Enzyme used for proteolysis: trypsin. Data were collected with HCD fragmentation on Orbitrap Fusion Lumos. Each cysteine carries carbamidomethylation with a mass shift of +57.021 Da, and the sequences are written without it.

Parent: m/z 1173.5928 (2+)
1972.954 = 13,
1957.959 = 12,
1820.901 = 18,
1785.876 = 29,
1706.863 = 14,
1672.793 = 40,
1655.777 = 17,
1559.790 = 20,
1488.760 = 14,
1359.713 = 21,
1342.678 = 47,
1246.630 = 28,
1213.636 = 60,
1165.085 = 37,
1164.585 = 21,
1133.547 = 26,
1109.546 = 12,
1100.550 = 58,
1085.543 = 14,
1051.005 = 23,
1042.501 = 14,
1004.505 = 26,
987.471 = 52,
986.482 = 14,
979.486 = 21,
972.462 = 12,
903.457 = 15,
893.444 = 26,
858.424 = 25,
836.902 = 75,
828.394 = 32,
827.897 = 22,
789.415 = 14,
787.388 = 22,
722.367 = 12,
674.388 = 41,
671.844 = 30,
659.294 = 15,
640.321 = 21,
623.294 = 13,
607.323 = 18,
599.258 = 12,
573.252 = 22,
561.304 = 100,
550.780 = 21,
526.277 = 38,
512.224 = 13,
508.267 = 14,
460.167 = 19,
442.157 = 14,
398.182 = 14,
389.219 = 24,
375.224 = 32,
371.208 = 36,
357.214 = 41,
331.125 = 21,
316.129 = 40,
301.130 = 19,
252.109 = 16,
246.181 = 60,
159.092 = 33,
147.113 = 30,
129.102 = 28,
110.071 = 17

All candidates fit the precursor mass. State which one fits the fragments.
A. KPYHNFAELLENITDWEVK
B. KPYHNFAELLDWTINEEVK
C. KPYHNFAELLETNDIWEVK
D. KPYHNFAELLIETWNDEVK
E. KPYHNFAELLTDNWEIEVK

Choice C (KPYHNFAELLETNDIWEVK). The b and y ions that match come to 31 for A, 25 for B, 37 for C, 25 for D and 25 for E.

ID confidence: 0.99
Annotation: {"561.304": "y4", "836.902": "b14^2", "246.181": "y2", "1213.636": "b10", "1100.550": "b9", "987.471": "b8", "1342.678": "b11", "357.214": "y3-H2O", "674.388": "y5", "316.129": "internal WE", "1672.793": "b14", "526.277": "b4", "1165.085": "prec-NH3^2", "371.208": "b3-H2O", "159.092": "imm. W", "828.394": "b14-NH3^2", "375.224": "y3", "671.844": "b11^2", "147.113": "y1", "1785.876": "b15", "129.102": "y1-H2O", "1246.630": "y10", "1133.547": "y9", "893.444": "b15^2", "1004.505": "y8", "858.424": "b7", "389.219": "b3", "1051.005": "b17^2", "827.897": "b14-H2O^2", "787.388": "b6", "331.125": "internal TND", "979.486": "y16^2", "1359.713": "y11", "1164.585": "prec-H2O^2", "640.321": "b5", "550.780": "b9^2", "1559.790": "y13", "460.167": "internal ETND", "301.130": "internal YH", "607.323": "b10^2", "1820.901": "y15", "1655.777": "b14-NH3", "110.071": "imm. H", "252.109": "internal HN", "903.457": "y7", "659.294": "internal PYHNF", "986.482": "b16^2", "1706.863": "y14", "508.267": "b4-H2O", "1488.760": "y12", "398.182": "internal PYH", "789.415": "y6", "1042.501": "b17-NH3^2", "512.224": "internal PYHN", "623.294": "b5-NH3", "722.367": "b12^2", "1957.959": "y16", "1109.546": "y18^2"}